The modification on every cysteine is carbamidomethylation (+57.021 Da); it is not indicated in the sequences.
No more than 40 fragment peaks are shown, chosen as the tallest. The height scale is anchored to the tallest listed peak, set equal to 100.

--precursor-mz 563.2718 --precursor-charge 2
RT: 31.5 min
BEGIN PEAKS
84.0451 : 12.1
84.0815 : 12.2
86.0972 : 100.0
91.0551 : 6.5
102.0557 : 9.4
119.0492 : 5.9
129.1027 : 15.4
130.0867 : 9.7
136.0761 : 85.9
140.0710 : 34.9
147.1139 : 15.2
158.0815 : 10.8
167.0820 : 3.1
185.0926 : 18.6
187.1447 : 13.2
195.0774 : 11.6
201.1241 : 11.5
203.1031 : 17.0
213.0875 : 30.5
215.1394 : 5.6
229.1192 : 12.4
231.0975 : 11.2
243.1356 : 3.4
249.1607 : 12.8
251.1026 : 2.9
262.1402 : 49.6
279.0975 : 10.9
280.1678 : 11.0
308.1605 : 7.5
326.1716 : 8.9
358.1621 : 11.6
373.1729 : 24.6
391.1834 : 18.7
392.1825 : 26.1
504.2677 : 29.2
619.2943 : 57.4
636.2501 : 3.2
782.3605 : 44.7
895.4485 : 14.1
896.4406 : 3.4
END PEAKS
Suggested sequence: ETLYDLEDK
Match confidence: firm
PTMs: none; Molecular formula: C49H76N10O20; Precursor error: +4.7 ppm; Explained intensity: 84%; Bond coverage: 7 of 8; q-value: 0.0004; Source protein: Serine hydroxymethyltransferase (SMACR_03713, A0A8S9A4H1); Neutral mass: 1124.529 Da
Peak assignments: 84.0451 [imm E-18]; 84.0815 [imm K-17]; 86.0972 [imm L/I]; 102.0557 [a1]; 129.1027 [y1-18]; 130.0867 [y1-17]; 136.0761 [imm Y]; 147.1139 [y1]; 187.1447 [int. TL-28]; 201.1241 [int. DL-28]; 203.1031 [a2]; 213.0875 [b2-18]; 215.1394 [int. TL]; 229.1192 [int. DL]; 231.0975 [b2]; 243.1356 [int. LE]; 251.1026 [int. YD-28]; 262.1402 [y2]; 279.0975 [int. YD]; 326.1716 [b3-18]; 358.1621 [int. DLE]; 373.1729 [y3-18]; 391.1834 [y3]; 392.1825 [int. LYD]; 504.2677 [y4]; 619.2943 [y5]; 782.3605 [y6]; 895.4485 [y7]

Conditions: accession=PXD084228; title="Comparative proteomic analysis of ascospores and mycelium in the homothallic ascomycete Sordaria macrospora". The sample was prepared from Sordaria macrospora. Mycelium (liquid SWG, 4 days) or ascospores (solid SWG, 9-12 days) ground in liquid nitrogen, lysed; 12% SDS-PAGE lanes cut into 6 slices, in-gel digestion, C18 STAGE tips; nanoLC C18 on Q Exactive HF, data-dependent top-10 HCD. Sample details: genotype: wild type; medium: SWG medium. Proteins were proteolysed with trypsin. Tandem mass spectra were obtained on Q Exactive HF by means of HCD fragmentation.